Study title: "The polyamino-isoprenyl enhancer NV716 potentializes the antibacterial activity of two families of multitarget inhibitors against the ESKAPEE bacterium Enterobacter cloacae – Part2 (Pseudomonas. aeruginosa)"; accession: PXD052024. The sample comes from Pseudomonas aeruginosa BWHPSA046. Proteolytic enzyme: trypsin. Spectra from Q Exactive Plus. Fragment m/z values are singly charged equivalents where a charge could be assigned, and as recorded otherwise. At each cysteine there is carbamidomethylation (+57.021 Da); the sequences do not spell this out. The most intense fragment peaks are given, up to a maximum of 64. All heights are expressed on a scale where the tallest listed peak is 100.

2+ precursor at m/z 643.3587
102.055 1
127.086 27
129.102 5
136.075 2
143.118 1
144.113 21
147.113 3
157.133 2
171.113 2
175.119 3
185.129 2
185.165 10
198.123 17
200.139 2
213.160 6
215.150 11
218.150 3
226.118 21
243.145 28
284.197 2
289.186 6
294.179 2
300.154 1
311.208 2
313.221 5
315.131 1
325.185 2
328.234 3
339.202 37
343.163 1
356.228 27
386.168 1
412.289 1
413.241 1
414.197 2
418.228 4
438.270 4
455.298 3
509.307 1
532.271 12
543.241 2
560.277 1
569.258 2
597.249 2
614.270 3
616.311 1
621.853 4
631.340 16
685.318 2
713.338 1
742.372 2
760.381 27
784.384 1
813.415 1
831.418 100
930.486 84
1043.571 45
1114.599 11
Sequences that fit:
  K[+43.0058]AIVAEVNEAAK (prob. 0.90)
PTMs: carbamylation on K1
Molecular formula: C55H96N16O19
Calculated mass: 1284.7038 Da
Mass error: -0.7 ppm
Share of listed intensity explained: 86%
Protein match: Large ribosomal subunit protein uL10 (rplJ, Q9HWC7)
Location: 9-20
Organism: Pseudomonas aeruginosa
Measured neutral mass: 1284.703 Da
Ions assigned:
  147.113 y1
  218.150 y2
  289.186 y3
  418.228 y4
  532.271 y5
  631.340 y6
  760.381 y7
  831.418 y8
  930.486 y9
  1043.571 y10
  1114.599 y11
  243.145 b2
  356.228 b3
  455.298 b4
  129.102 y1-H2O
  200.139 y2-H2O
  742.372 y7-H2O
  813.415 y8-H2O
  226.118 b2-NH3
  339.202 b3-NH3
  438.270 b4-NH3
  509.307 b5-NH3
  144.113 a1
  215.150 a2
  328.234 a3
  143.118 VA-CO internal
  157.133 AI-CO internal
  171.113 VA internal
  185.129 AI internal
  185.165 IV-CO internal
  213.160 IV internal
  284.197 AIV internal
  300.154 VAE internal
  315.131 NEA internal
  343.163 EVN internal
  386.168 NEAA internal
  413.241 IVAE internal
  414.197 AEVN internal
  102.055 E immonium